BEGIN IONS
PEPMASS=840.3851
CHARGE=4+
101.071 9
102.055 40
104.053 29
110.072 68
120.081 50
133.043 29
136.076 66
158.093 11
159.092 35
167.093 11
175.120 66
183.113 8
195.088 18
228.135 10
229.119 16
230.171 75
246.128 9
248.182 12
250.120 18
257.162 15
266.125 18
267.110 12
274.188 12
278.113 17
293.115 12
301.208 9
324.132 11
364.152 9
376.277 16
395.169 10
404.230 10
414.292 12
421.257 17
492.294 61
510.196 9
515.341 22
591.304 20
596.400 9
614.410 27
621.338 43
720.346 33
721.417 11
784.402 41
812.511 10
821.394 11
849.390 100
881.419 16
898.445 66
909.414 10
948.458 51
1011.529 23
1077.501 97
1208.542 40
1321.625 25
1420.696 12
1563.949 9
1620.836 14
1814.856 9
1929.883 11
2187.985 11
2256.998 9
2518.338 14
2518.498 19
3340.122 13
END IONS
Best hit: (tmt)-MTEEEVEMLVAGHEDSNGC(cam)INYEAFVR
ID confidence: 99%
Modifications: a TMT 6/10/11-plex tag on the N-terminus and carbamidomethylation on C19 | Elemental formula: C139[13C]4H221N36[15N]O50S3 | Monoisotopic mass: 3357.5155 Da | Mass error: -1.2 ppm | Backbone bonds with an ion: 19 of 26 | From protein: Myosin light polypeptide 6 (MYL6, P60660) | Organism: Homo sapiens | Residues whose order the peaks leave open: M1-E3, A11-E14, S16-G18
Identified fragments:
849.39 b5
1077.50 b7
230.17 tag ion
110.07 imm(H)
136.08 imm(Y)
898.45 y7
175.12 y1
492.29 y4
948.46 b6
120.08 imm(F)
621.34 y5
784.40 y6
102.06 imm(E)
1208.54 b8
720.35 b4
104.05 imm(M)
133.04 imm(C(cam))
1321.63 b9
1011.53 y8
591.30 b3
266.13 internal AGH
250.12 internal NY-CO
195.09 internal GH
278.11 internal NY
421.26 y3
881.42 y7-NH3
229.12 internal EV
257.16 y2-NH3
274.19 y2
1420.70 b10
293.12 internal YE
267.11 internal HE
1929.88 b15
2187.99 b18
158.09 y1-NH3
324.13 internal GHE
821.39 a5
167.09 internal GH-CO
228.14 internal IN
395.17 internal AGHE
404.23 y3-NH3
1814.86 b14
364.15 internal YEA

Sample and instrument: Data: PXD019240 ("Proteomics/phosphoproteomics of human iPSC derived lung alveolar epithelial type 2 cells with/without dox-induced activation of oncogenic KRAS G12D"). The sample was obtained from Homo sapiens. Conditions of this sample: strain: iPSC line with NKX2-1 GFP and SFTPC tdTomato reporters; material: iPSC-derived alveolar epithelial type 2 cells; genotype: doxycycline-inducible KRAS G12D in AAVS1; extract: whole proteome; tmt mix: doxycycline vs vehicle. Protease used: trypsin. The mass spectrometer used for acquisition was Q Exactive HF-X. Peaks come from MaxQuant's processed lists, in which most multiply charged fragments are given as 1+.